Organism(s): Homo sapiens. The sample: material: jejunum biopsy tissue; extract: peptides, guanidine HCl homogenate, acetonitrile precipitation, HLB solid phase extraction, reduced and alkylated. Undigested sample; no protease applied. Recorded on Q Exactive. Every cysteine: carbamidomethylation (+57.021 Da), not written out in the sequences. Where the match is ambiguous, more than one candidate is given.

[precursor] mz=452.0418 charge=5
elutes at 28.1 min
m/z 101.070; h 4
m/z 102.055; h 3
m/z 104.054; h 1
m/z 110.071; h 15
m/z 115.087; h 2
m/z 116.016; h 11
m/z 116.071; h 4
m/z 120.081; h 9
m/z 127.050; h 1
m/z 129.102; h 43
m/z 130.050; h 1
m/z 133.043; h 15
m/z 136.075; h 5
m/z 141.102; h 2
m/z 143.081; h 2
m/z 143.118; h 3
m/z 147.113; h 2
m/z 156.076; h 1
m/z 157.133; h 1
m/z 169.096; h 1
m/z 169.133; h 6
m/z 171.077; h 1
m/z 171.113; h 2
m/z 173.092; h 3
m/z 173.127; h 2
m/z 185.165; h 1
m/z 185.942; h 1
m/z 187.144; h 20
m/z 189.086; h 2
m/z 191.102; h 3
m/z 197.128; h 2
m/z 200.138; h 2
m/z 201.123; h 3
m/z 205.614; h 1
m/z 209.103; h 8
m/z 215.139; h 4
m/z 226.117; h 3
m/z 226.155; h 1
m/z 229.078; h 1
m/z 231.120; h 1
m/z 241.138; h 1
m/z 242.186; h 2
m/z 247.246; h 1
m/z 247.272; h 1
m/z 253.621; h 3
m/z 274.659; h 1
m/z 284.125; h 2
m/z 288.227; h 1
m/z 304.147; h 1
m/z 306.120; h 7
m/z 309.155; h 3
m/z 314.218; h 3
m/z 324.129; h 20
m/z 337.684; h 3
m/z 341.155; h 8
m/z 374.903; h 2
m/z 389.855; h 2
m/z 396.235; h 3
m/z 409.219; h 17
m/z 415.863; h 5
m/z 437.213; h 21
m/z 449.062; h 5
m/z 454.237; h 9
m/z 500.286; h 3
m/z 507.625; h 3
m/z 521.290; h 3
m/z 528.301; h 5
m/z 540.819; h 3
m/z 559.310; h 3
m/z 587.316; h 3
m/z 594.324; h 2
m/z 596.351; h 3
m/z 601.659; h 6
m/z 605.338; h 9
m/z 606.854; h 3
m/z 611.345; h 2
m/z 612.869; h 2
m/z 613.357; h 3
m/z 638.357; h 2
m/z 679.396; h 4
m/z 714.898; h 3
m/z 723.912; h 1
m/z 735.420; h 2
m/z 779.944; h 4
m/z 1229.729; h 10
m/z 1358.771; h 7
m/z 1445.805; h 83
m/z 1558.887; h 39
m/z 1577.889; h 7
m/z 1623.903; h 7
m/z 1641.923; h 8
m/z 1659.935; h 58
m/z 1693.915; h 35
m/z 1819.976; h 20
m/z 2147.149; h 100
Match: HADICTLSEKERQIKKQTA - high
Precursor mass error: +1.5 ppm
Matched intensity: 50%
Bond coverage: 9 of 18
Protein: Albumin (ALB, P02768)
Location: 534-552
Species: Homo sapiens
Precursor neutral mass: 2255.173 Da
Residues the ladder does not order: H1-A2, K10-Q17, T18-A19
Ion assignments: immonium Q (101.070), immonium E (102.055), immonium H (110.071), immonium C(cam) (133.043), y_2-H2O+ (173.092), int LS-CO (173.127), int TL-CO (187.144), y_2+ (191.102), int TL-H2O (197.128), int LS (201.123), b_2+ (209.103), int TL (215.139), int IK (242.186), b_3-H2O+ (306.120), b_3+ (324.129), a_4+ (409.219), b_4+ (437.213), y_10-NH3++ (606.854), y_12-NH3++ (714.898), y_13++ (779.944), y_10+ (1229.729), y_11+ (1358.771), y_12+ (1445.805), y_13+ (1558.887), y_14-H2O+ (1641.923), y_14+ (1659.935), y_15+ (1819.976)